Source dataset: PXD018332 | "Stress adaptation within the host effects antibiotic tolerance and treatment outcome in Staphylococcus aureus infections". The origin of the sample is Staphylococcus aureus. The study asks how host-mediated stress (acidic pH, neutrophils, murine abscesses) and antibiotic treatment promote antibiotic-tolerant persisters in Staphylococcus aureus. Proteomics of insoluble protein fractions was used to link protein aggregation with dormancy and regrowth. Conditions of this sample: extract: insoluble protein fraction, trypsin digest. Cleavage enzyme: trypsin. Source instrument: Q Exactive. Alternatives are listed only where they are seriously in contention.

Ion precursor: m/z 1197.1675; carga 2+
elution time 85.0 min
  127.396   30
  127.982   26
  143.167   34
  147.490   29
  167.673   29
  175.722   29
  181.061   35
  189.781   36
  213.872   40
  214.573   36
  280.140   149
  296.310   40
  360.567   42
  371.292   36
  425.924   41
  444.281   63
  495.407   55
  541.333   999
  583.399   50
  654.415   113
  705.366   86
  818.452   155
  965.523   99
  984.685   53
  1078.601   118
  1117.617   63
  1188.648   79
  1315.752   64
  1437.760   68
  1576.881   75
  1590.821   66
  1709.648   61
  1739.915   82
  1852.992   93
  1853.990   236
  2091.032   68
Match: AAHPNTIIFLTADAFGVIPPISK (90%)
Precursor mass error: +2.1 ppm
Cleavages seen: 8 of 22
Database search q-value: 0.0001
Order taken from the database: A1-H3, P4-I7, T11-V17, P20-K23
Interpreted peaks:
444.281	y4
541.333	y5
654.415	y6
280.140	b3
705.366	b7
818.452	b8
965.523	b9
1078.601	b10
1739.915	b17
1852.992	b18
1117.617	y21-NH3(2+)
1188.648	precursor-NH3(2+)